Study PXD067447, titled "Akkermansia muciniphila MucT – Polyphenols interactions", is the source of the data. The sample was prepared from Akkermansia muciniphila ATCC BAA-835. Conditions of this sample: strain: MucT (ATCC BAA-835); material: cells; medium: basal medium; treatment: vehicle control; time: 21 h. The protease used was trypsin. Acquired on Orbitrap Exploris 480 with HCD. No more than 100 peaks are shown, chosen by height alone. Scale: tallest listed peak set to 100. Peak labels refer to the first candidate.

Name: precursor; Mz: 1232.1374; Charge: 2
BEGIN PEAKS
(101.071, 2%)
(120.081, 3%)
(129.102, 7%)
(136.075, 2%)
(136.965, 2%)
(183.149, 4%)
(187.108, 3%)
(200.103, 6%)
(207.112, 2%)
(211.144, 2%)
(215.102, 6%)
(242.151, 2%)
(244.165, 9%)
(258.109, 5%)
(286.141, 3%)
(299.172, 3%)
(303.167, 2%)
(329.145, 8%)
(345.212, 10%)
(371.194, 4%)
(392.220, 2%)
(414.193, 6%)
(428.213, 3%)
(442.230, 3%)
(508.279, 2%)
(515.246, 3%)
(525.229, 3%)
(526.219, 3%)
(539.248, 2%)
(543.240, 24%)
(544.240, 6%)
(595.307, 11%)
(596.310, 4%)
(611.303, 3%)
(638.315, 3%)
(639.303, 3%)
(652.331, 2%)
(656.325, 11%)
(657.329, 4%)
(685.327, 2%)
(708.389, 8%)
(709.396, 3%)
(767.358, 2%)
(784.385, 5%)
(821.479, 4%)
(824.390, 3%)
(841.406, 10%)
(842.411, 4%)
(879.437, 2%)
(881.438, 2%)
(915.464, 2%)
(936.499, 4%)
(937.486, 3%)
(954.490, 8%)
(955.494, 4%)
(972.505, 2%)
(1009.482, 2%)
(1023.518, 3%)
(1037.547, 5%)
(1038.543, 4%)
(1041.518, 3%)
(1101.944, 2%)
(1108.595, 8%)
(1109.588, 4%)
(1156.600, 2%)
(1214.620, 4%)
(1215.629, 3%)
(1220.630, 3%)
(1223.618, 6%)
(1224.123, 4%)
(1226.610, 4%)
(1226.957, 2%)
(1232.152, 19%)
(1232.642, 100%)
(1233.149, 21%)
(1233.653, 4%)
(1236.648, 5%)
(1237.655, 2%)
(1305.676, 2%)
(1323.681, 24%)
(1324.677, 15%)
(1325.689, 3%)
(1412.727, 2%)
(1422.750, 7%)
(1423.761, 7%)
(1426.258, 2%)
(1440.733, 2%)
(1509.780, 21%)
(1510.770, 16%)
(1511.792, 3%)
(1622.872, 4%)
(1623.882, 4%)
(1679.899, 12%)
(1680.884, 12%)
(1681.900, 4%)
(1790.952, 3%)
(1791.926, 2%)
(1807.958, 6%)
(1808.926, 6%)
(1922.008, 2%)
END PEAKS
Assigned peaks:
y2 +PK	244.165
y3 +T	345.212
y4 +Y	508.279
y5 +S	595.307
y6 +L	708.389
y7 +I	821.479
y8 +D	936.499
y9 +T	1037.547
y10 +A	1108.595
y11 +Q	1236.648
y12 +S	1323.681
y13 +V	1422.750
y14 +S	1509.780
y15 +L	1622.872
y16 +G	1679.899
y17 +Q	1807.958
b2 +DV	215.102
b3 +A	286.141
b4 +Q	414.193
b5 +E	543.240
b6 +I	656.325
b7 +Q	784.385
b8 +G	841.406
b9 +L	954.490
b10 +S	1041.518
y1-H2O	129.102
y12-H2O	1305.676
y17-NH3	1790.952
b5-H2O	525.229
b5-NH3	526.219
b6-H2O	638.315
b6-NH3	639.303
b7-NH3	767.358
b8-NH3	824.390
b10-H2O	1023.518
a2	187.108
a5	515.246
p-NH3++	1223.618
internal AQ	200.103
internal IQ	242.151
internal QE	258.109
internal VAQ	299.172
internal AQE	329.145
internal QEI	371.194
internal VAQE	428.213
internal AQEI	442.230
imm. Q	101.071
imm. Y	136.075
b5 M+1	544.240
y5 M+1	596.310
b6 M+1	657.329
y6 M+1	709.396
b8 M+1	842.411
b9 M+1	955.494
y9 M+1	1038.543
p-NH3++ M+1	1224.123
y11 M+1	1237.655
y12 M+1	1324.677
y12 M+2	1325.689
y13 M+1	1423.761
y15 M+1	1623.882
Putative peptide: DVAQEIQGLSVSQATDILSYTPK
ID confidence: confident, 99%
Modified residues: none | Chemical formula: C107H175N27O39 | Calculated mass: 2462.2540 Da | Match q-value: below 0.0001